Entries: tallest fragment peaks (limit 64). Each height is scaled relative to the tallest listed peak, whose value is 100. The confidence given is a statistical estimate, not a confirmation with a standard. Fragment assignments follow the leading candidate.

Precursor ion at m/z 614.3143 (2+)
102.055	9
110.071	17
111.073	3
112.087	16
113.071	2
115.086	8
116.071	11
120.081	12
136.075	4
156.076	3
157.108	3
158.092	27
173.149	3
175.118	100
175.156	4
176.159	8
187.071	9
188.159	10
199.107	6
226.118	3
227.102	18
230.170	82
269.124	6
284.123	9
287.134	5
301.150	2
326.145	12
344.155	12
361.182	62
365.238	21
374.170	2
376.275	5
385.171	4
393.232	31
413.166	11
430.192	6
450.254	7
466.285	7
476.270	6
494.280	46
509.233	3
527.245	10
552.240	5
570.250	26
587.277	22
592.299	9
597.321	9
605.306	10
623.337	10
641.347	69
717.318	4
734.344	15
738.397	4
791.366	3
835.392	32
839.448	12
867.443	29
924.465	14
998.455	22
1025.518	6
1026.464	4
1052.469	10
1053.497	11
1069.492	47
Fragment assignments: y1 175.118 | tag ion 230.170 | b3 641.347 | y3 361.182 | b2 494.280 | y7 835.392 | b1 393.232 | b5 867.443 | y1-NH3 158.092 | y5-NH3 570.250 | y5 587.277 | a1 365.238 | PE internal 227.102 | Imm-R-NH3 112.087 | y6 734.344 | b6 924.465 | a5 839.448 | Imm-F 120.081 | y3-NH3 344.155 | b7 1053.497 | PEGE internal 413.166 | parent-H2O++ 605.306 | b3-H2O 623.337 | EG internal 187.071 | Imm-E 102.055 | PEG internal 284.123 | a2 466.285 | PE-CO internal 199.107 | a7 1025.518 | b2-H2O 476.270 | y2-NH3 287.134 | y6-NH3 717.318 | b4 738.397 | Imm-Y 136.075 | y1-H2O 157.108 | FPE internal 374.170
Candidate peptides:
1) [TMT6plex]-YTFPEGER (confident, 99%)
Mods: a TMT 6/10/11-plex tag on the N-terminus
Chemical formula: C53[13C]4H83N12[15N]O17
Calculated monoisotopic mass: 1226.6134 Da
Explained intensity: 76%
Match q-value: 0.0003
Source protein: Neurexin-4 (NEMVEDRAFT_v1g240263, A7RRW5)
Residues: 895-902
Taxon: Nematostella vectensis
Precursor neutral mass: 1226.614 Da

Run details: This one is from Nematostella vectensis. Digestion protease: trypsin. Instrument used: Q Exactive.